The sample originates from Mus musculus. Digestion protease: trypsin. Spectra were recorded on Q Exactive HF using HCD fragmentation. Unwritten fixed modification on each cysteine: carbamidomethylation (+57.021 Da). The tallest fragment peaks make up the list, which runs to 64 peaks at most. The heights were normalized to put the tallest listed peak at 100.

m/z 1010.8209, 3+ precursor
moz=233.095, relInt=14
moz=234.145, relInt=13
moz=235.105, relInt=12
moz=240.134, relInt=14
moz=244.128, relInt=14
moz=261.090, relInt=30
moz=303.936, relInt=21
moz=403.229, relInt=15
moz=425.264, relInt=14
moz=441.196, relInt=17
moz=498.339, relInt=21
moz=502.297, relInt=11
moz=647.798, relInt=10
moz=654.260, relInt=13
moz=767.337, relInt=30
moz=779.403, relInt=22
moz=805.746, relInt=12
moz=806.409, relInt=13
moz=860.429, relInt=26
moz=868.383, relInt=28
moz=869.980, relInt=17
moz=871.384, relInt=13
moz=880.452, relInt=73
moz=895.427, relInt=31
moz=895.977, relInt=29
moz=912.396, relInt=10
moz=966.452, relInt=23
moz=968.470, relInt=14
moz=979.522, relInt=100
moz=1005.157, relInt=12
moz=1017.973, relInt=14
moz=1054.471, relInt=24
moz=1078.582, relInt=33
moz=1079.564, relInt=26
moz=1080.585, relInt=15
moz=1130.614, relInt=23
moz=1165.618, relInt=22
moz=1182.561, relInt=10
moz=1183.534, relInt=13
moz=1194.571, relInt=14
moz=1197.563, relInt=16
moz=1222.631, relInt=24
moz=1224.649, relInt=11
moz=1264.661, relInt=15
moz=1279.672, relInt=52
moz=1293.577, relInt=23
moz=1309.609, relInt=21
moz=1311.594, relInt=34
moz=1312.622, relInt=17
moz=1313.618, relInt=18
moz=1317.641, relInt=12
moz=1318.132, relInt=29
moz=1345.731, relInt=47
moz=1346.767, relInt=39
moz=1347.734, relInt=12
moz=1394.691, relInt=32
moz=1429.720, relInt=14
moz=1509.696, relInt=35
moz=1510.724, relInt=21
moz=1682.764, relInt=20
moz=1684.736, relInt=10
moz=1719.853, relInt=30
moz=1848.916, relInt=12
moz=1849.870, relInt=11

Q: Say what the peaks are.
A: b2 = 244.13; y3 = 403.23; int(PLDD) = 441.20; y4 = 502.30; b10-NH3 2+ = 647.80; b5 = 654.26; b6 = 767.34; y6 = 779.40; y16 2+ = 860.43; b7 = 868.38; y7 = 880.45; y8 = 979.52; precursor-NH3 3+ = 1005.16; b18-NH3 2+ = 1017.97; b8 = 1054.47; y9 = 1078.58; y10 = 1165.62; b9 = 1182.56; b21 2+ = 1183.53; y11 = 1222.63; y12 = 1279.67; b10-H2O = 1293.58; b10 = 1311.59; y13 = 1394.69; y14 = 1509.70; y16 = 1719.85; y17 = 1848.92

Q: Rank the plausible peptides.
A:
* KDSCYLTWKEPLDDGGSVVTNYVVER (high, 99%)

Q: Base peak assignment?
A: m/z 979.522 is due to y8, that is, the last 8 residues (VTNYVVER), charge 1+.

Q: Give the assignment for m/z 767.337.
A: m/z: 767.337 | Ion: b6 | Description: the first 6 residues (KDSCYL), charge 1+

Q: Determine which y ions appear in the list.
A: y3, y4, y6, y7, y8, y9, y10, y11, y12, y13, y14, y16 and y17.

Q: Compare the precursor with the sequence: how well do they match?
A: Error -1.0 ppm vs. calculated m/z 1010.8220.